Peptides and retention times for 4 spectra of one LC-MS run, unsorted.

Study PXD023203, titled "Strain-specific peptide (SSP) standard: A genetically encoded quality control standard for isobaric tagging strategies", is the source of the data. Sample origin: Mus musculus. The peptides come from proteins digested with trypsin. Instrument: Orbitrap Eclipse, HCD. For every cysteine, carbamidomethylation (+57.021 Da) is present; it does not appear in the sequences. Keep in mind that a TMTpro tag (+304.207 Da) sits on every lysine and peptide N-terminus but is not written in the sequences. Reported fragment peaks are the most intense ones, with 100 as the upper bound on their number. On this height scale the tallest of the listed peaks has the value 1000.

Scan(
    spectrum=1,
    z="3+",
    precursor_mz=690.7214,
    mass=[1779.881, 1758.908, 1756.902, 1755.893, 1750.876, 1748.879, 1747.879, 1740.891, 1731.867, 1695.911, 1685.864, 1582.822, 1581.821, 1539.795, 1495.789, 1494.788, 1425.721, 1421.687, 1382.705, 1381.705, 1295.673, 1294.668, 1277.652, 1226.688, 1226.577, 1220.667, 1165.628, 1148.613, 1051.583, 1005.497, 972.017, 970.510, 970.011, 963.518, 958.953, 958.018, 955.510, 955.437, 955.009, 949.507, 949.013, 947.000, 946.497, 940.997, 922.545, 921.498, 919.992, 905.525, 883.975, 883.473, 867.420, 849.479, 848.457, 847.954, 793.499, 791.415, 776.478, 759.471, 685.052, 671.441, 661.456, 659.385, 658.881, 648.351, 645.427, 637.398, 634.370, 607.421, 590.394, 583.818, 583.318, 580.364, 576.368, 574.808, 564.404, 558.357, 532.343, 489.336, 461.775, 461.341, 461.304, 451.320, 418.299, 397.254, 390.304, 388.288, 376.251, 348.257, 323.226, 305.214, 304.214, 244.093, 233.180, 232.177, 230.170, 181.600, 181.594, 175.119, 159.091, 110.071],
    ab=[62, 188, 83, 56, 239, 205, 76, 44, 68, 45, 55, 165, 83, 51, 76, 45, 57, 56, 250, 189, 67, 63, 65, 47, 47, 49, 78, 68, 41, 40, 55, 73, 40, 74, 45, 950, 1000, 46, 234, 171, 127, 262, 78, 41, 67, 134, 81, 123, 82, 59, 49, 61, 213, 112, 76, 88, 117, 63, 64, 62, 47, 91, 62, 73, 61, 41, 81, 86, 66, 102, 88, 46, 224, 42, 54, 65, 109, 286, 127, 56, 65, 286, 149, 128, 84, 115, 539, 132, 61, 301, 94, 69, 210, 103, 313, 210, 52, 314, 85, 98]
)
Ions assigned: imm W 159.09, y1 175.12, y2^2+ 304.21, cleaved tag 305.21, a1 348.26, b1 376.25, y3^2+ 397.25, a2 461.34, y4^2+ 461.78, b2 489.34, b3-H2O 558.36, y6-NH3^2+ 574.81, b3 576.37, y6^2+ 583.32, y6^2+ isotope 583.82, y2-NH3 590.39, y2 607.42, b4-H2O 671.44, b5 776.48, y10^2+ 791.42, y3 793.50, y11^2+ 847.95, y11^2+ isotope 848.46, b6 905.53, y4 922.55, y5 1051.58, b8 1148.61, y6 1165.63, b9 1277.65, y7 1294.67, y7 isotope 1295.67, y8 1381.71, y8 isotope 1382.71, y9 1494.79, y9 isotope 1495.79, y10 1581.82
Interpretation: AISISENEEWKR
Match confidence: firm, 99%
Close rivals: none found
Recorded at 68.3 min

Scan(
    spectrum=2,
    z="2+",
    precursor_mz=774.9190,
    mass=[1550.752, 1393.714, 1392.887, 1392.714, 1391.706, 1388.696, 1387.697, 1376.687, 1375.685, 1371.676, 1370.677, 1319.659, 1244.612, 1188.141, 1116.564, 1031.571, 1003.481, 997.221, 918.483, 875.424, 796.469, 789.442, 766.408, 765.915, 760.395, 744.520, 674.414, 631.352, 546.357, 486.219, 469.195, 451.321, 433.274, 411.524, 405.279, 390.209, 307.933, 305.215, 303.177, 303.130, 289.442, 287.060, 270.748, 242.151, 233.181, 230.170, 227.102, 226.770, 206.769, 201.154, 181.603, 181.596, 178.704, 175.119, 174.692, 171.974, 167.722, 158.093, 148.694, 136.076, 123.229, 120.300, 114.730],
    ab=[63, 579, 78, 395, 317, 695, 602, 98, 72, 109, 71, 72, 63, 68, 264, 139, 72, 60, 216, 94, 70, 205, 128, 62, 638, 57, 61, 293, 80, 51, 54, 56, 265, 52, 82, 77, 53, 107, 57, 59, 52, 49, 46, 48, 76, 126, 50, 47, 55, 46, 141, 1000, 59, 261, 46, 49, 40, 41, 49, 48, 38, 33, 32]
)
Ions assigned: y1-NH3 158.09, y1 175.12, y2 303.18, cleaved tag 305.22, y3 390.21, a1 405.28, b1 433.27, internal-LQDE 486.22, b2 546.36, y5 631.35, b3 674.41, y6 760.40, parent-H2O^2+ 765.92, parent-NH3^2+ 766.41, b4 789.44, y7 875.42, b5 918.48, y8 1003.48, b6 1031.57, y9 1116.56
Interpretation: QLQDELQSQR
Match confidence: firm, 99%
Close rivals: none found
Recorded at 33.9 min

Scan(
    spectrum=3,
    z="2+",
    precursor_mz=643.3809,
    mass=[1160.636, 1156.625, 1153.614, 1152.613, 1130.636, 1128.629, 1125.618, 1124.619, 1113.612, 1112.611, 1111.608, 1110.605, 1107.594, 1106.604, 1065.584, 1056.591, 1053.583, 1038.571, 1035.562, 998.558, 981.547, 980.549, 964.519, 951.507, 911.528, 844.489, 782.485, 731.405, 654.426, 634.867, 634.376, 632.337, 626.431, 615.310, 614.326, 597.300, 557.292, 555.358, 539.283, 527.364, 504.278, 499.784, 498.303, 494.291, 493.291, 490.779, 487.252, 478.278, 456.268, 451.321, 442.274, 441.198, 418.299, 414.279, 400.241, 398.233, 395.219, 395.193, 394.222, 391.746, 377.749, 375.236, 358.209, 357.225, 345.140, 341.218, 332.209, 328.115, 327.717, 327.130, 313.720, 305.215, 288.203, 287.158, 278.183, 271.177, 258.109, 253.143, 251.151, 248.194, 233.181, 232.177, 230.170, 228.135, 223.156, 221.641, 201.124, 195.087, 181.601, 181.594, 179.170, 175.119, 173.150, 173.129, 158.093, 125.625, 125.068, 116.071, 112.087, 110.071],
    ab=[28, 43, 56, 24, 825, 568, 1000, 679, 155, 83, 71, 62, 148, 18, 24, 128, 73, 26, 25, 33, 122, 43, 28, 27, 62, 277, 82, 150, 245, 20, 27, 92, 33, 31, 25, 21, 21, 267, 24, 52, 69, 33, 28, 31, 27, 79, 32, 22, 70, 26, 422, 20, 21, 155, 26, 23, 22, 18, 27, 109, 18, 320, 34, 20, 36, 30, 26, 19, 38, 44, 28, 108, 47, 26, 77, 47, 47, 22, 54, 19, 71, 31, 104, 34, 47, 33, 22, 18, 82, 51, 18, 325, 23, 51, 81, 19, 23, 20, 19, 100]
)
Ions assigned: imm H 110.07, imm R-NH3 112.09, y1-NH3 158.09, y1 175.12, y2-NH3 271.18, y2 288.20, cleaved tag 305.22, internal-QES-H2O 327.13, internal-LVQ 341.22, internal-QES 345.14, y3-H2O 357.23, y3-NH3 358.21, y3 375.24, b4^2+ 391.75, a1 414.28, b1 442.27, b5^2+ 456.27, y4-NH3 487.25, b6-H2O^2+ 490.78, b6^2+ 499.78, y4 504.28, a2 527.36, b2 555.36, y5-H2O 614.33, y5-NH3 615.31, a3 626.43, y5 632.34, parent-H2O^2+ 634.38, parent-NH3^2+ 634.87, b3 654.43, y6 731.41, b4 782.49, y7 844.49, b5 911.53, b6-H2O 980.55, b6 998.56
Interpretation: HLVQESLR
Match confidence: firm, 99%
Close rivals: none found
Recorded at 22.0 min

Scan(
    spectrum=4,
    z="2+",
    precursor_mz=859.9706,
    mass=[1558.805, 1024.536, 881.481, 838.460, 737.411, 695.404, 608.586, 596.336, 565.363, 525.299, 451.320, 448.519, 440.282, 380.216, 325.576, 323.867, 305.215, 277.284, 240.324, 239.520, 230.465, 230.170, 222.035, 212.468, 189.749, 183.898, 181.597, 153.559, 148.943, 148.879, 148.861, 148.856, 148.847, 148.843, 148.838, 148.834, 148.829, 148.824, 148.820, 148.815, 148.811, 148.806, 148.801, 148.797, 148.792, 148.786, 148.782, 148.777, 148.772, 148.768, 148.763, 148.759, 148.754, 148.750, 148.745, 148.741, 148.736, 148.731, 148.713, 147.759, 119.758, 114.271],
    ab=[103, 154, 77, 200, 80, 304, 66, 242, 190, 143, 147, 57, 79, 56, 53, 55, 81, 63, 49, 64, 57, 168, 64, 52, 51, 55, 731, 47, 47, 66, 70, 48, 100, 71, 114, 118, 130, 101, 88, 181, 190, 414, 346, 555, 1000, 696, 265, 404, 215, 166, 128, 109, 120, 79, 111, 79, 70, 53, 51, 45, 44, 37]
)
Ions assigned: cleaved tag 305.22, a1 440.28, y1 451.32, b2 525.30, y2 565.36, b3 596.34, b4 695.40, y4 737.41, y5 838.46, b5 881.48, y6 1024.54
Interpretation: YGAVWTGDNK
Match confidence: firm, 99%
Close rivals: none found
Recorded at 63.4 min